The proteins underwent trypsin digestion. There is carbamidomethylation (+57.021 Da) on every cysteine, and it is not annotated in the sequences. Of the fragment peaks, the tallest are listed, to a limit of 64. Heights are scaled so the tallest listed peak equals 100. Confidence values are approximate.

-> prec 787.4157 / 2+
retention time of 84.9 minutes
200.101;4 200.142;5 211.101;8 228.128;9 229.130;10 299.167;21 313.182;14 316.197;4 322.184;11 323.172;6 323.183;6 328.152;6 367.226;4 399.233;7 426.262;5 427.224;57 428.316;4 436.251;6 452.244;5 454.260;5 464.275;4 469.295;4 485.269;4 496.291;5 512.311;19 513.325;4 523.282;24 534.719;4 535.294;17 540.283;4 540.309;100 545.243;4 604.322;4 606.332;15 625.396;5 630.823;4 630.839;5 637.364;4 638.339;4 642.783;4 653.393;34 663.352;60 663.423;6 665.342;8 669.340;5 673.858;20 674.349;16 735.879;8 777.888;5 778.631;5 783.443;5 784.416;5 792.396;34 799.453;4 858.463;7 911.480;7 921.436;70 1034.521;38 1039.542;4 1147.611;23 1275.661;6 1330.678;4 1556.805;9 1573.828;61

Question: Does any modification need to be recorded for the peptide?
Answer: No reportable modification.

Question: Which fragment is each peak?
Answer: y2 at 322.184 | y4 at 535.294 | y5 at 606.332 | y6 at 663.352 | y7 at 792.396 | y8 at 921.436 | y9 at 1034.521 | y10 at 1147.611 | y11 at 1275.661 | y11(2+) at 638.339 | y12(2+) at 673.858 | b2 at 228.128 | b3 at 299.167 | b4 at 427.224 | b5 at 540.309 | b6 at 653.393 | b8 at 911.480 | b10 at 1039.542 | y12-NH3(2+) at 665.342 | b5-NH3 at 523.282 | a2 at 200.142 | a4 at 399.233 | a6 at 625.396 | p at 1573.828 | int(AQ) at 200.101 | int(IAQ) at 313.182

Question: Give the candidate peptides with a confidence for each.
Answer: NIAQLIEEGANVFR 99%

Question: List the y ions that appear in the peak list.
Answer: y2, y4, y5, y6, y7, y8, y9, y10, y11 and y12.